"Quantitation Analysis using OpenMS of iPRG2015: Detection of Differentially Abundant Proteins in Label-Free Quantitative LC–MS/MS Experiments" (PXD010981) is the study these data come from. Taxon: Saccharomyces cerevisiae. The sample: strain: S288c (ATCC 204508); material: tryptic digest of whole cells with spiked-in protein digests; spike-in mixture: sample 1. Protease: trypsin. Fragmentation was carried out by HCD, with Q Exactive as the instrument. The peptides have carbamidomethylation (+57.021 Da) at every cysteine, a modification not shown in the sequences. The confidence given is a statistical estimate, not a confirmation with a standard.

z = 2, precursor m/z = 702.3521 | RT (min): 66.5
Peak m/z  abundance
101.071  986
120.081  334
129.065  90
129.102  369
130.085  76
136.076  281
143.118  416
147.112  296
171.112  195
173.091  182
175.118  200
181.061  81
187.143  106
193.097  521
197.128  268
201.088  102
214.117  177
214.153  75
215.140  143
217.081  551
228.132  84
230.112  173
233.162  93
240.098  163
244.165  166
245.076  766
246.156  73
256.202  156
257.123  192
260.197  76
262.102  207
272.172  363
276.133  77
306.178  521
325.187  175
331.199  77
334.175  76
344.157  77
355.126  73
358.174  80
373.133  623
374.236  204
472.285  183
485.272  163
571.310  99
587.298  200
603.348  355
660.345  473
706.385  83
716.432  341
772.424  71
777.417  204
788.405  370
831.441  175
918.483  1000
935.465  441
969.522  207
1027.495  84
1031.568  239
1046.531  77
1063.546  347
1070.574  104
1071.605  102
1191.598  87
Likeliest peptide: DEQISDLTQNLK (confidence 99%)
Formula: C58H98N16O24 | Calculated mass: 1402.6940 Da | Share of listed intensity explained: 42% | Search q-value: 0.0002
Annotation:
101.071	imm(Q)
129.102	y1-H2O
130.085	y1-NH3
147.112	y1
217.081	a2
245.076	b2
260.197	y2
344.157	internal TQN
355.126	b3-H2O
373.133	b3
374.236	y3
485.272	y4-NH3
571.310	y10-H2O^2
603.348	y5
716.432	y6
831.441	y7
918.483	y8
1031.568	y9